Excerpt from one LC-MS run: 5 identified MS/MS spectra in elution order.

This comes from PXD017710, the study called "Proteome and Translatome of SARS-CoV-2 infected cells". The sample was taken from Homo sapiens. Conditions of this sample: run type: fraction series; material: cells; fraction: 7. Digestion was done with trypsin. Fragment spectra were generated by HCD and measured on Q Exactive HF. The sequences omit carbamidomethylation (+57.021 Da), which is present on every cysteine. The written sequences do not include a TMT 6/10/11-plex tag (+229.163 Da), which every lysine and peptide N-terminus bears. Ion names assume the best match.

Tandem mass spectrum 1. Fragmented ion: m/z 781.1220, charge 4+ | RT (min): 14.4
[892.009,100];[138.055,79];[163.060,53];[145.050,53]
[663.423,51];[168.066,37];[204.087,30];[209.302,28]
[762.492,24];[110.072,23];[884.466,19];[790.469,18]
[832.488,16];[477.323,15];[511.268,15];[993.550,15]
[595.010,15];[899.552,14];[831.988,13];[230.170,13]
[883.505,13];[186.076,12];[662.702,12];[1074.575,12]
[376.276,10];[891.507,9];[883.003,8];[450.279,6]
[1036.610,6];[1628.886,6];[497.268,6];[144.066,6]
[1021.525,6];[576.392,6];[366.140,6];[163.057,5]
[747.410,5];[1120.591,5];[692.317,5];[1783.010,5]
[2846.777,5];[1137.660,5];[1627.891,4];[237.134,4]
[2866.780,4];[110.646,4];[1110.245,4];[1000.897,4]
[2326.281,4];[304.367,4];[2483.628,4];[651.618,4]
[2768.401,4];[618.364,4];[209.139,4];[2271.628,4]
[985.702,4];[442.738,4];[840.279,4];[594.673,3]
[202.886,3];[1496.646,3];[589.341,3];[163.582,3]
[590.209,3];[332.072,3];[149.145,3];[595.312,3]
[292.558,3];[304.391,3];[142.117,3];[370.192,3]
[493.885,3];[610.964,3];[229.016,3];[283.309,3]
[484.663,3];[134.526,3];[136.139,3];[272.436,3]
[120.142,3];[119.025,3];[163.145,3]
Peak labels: immonium H = 110.072, HexNAc fragment = 138.055, HexNAc fragment = 144.066, HexNAc-2H2O = 168.066, HexNAc-H2O = 186.076, HexNAc = 204.087, internal-HV-CO = 209.139, cleaved tag = 230.170, internal-HV = 237.134, HexHexNAc = 366.140, y1+ = 376.276, y6++ = 450.279, y2+ = 477.323, y3+ = 576.392, Y1+++ = 595.010, Y2+++ = 662.702, y4+ = 663.423, y5+ = 762.492, Y0++ = 790.469, Y1++ = 892.009, y6+ = 899.552, Y2++ = 993.550, y7+ = 1036.610, Y3++ = 1074.575, y8+ = 1137.660, Y1+ = 1783.010
Likeliest peptide: N(+1540.53)VTHHVSVTK selected as M+1 (0.90)
Elemental formula: C122[13C]8H216N20[15N]2O64
Monoisotopic mass: 3119.4533 Da
Explained intensity: 57%
Bond coverage: 8 of 9
Protein's organism: Homo sapiens

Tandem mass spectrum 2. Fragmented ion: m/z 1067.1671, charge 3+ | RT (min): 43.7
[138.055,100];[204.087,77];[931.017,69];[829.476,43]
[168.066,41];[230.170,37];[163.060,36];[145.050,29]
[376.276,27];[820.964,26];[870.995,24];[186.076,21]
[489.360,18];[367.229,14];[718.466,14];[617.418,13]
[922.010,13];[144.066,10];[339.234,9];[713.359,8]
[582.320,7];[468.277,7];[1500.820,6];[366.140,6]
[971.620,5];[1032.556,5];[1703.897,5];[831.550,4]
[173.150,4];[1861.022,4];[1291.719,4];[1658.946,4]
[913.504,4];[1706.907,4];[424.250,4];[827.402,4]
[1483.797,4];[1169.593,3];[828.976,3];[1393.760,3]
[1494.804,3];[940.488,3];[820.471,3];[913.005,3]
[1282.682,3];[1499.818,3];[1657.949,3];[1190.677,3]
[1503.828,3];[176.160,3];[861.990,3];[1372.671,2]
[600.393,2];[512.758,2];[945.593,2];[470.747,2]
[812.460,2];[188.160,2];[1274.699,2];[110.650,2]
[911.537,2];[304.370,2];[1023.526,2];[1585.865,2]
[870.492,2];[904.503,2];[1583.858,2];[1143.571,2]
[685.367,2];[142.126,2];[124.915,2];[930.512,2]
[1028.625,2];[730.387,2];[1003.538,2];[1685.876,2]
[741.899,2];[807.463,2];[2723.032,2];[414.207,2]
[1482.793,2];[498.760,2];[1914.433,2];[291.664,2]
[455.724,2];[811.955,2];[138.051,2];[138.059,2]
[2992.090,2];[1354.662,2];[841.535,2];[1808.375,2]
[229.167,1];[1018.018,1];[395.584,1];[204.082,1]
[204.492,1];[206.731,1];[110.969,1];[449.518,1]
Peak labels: HexNAc fragment = 138.055, HexNAc fragment = 144.066, HexNAc-2H2O = 168.066, HexNAc-H2O = 186.076, HexNAc = 204.087, cleaved tag = 230.170, b3++ = 291.664, a1+ = 339.234, HexHexNAc = 366.140, b1+ = 367.229, y1+ = 376.276, b5++ = 414.207, b2+ = 468.277, b6++ = 470.747, y2+ = 489.360, b7-NH3++ = 512.758, b3+ = 582.320, y3-NH3+ = 600.393, y3+ = 617.418, a4+ = 685.367, b4+ = 713.359, y4+ = 718.466, b5+ = 827.402, Y0++ = 829.476, y5+ = 831.550, Y1++ = 931.017, b6+ = 940.488, y6+ = 945.593, b7-H2O+ = 1023.526, Y2++ = 1032.556, b8+ = 1169.593, y8+ = 1190.677, y9-NH3+ = 1274.699, b9+ = 1282.682, y9+ = 1291.719, Y0+ = 1657.949, Y0+ iso1 = 1658.946, Y1+ = 1861.022
Likeliest peptide: HTNMN(+1540.53)LTQLK selected as M+1 (0.90)
Elemental formula: C124[13C]8H222N20[15N]2O65S
Monoisotopic mass: 3197.4672 Da
Explained intensity: 69%
Bond coverage: 9 of 9
Protein's organism: Homo sapiens

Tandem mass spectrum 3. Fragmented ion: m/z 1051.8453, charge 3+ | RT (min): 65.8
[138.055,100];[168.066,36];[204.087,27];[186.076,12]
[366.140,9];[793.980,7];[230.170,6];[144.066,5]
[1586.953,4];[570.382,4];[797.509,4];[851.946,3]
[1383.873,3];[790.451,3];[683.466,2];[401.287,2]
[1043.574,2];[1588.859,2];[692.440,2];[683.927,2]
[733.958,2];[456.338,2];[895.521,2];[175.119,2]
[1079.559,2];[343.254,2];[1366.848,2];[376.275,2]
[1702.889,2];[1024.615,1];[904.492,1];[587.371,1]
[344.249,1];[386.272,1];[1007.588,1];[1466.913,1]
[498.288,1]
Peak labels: HexNAc fragment = 138.055, HexNAc fragment = 144.066, HexNAc-2H2O = 168.066, HexNAc-H2O = 186.076, HexNAc = 204.087, cleaved tag = 230.170, b1+ = 343.254, HexHexNAc = 366.140, y1+ = 376.275, b2+ = 456.338, b3+ = 570.382, y3+ = 587.371, b4+ = 683.466, Y0++ = 692.440, Y1++ = 793.980, b5+ = 797.509, Y2++ = 895.521, Y0+ = 1383.873, Y1+ = 1586.953
Likeliest peptide: LLNINPNK plus an N-glycan near 1769 Da; its composition is open, taking the precursor as the M+1 isotope peak (0.90)

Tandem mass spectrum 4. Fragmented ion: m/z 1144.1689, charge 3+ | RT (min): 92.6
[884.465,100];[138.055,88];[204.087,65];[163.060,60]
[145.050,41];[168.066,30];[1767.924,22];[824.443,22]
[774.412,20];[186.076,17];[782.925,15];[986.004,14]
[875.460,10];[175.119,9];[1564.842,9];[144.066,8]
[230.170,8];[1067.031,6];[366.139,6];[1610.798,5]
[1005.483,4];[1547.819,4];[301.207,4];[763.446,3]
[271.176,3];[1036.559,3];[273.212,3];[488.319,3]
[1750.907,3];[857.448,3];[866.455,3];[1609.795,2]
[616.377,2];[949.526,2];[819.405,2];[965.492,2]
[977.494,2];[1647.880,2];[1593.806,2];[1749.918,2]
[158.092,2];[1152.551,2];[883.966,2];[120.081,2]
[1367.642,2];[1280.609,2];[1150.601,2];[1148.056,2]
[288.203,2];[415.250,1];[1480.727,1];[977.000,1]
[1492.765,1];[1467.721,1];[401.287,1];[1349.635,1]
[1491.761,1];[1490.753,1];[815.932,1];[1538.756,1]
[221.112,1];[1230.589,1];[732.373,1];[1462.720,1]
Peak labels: immonium F = 120.081, HexNAc fragment = 138.055, HexNAc fragment = 144.066, y1-NH3+ = 158.092, HexNAc-2H2O = 168.066, y1+ = 175.119, HexNAc-H2O = 186.076, HexNAc = 204.087, cleaved tag = 230.170, y2-NH3+ = 271.176, a1+ = 273.212, y2+ = 288.203, b1+ = 301.207, HexHexNAc = 366.139, y3+ = 401.287, b2+ = 415.250, y4+ = 488.319, y5+ = 616.377, y6+ = 763.446, Y0++ = 782.925, Y1++ = 884.465, y7+ = 949.526, Y2++ = 986.004, y8+ = 1036.559, Y3++ = 1067.031, Y4++ = 1148.056, y9+ = 1150.601, Y0+ = 1564.842, Y1+ = 1767.924
Likeliest peptide: AN(+1864.63)NSWFQSILR selected as M+1 (0.90)
Elemental formula: C138[13C]4H226N21[15N]O74
Monoisotopic mass: 3428.4702 Da
Explained intensity: 67%
Bond coverage: 10 of 10
Protein's organism: Homo sapiens

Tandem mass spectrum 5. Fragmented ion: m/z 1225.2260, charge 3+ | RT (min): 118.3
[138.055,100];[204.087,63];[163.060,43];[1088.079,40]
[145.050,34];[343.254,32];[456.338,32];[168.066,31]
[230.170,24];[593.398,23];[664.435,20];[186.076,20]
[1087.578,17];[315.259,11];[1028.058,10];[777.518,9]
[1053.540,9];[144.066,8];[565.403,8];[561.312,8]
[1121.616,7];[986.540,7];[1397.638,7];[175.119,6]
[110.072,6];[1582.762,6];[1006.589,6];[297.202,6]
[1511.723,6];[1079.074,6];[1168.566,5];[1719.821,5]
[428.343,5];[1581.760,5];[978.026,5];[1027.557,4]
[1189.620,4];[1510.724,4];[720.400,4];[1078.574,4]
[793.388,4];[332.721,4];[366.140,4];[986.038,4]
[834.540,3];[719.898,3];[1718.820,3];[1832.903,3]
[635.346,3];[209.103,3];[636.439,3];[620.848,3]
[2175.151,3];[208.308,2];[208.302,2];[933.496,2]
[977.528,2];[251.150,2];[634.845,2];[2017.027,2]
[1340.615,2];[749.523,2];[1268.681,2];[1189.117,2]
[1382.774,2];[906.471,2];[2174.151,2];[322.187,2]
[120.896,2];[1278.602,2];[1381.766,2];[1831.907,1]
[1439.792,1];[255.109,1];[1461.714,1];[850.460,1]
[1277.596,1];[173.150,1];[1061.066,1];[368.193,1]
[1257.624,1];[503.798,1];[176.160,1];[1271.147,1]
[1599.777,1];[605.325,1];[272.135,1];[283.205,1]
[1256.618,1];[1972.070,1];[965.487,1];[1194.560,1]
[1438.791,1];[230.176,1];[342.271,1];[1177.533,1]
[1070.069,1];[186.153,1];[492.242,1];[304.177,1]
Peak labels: immonium H = 110.072, HexNAc fragment = 138.055, HexNAc fragment = 144.066, HexNAc-2H2O = 168.066, y1+ = 175.119, HexNAc-H2O = 186.076, HexNAc = 204.087, internal-HA = 209.103, cleaved tag = 230.170, internal-LH = 251.150, y2-NH3+ = 272.135, b3++ = 297.202, a1+ = 315.259, internal-LHA = 322.187, b4++ = 332.721, b1+ = 343.254, HexHexNAc = 366.140, a2+ = 428.343, b2+ = 456.338, b8++ = 503.798, b9++ = 561.312, a3+ = 565.403, b3+ = 593.398, b10++ = 634.845, b10++ iso1 = 635.346, a4+ = 636.439, b4+ = 664.435, b12++ = 719.898, b12++ iso1 = 720.400, a5+ = 749.523, b5+ = 777.518, b6+ = 834.540, y7+ = 850.460, y8+ = 965.487, Y0++ = 986.038, Y0++ iso1 = 986.540, b8+ = 1006.589, Y1++ = 1087.578, Y1++ iso1 = 1088.079, b9+ = 1121.616, y11-NH3+ = 1177.533, Y2++ = 1189.117, Y2++ iso1 = 1189.620, y11+ = 1194.560, b10+ = 1268.681, b11+ = 1381.766, b11+ iso1 = 1382.774, b12+ = 1438.791, b12+ iso1 = 1439.792, Y1+ = 2174.151, Y1+ iso1 = 2175.151
Likeliest peptide: LLHALGGDDFLGMLN(+1702.58)R (0.90)
Elemental formula: C149[13C]4H250N25[15N]O74S
Monoisotopic mass: 3672.6424 Da
Precursor mass error: +3.7 ppm
Explained intensity: 73%
Bond coverage: 12 of 15
Protein's organism: Homo sapiens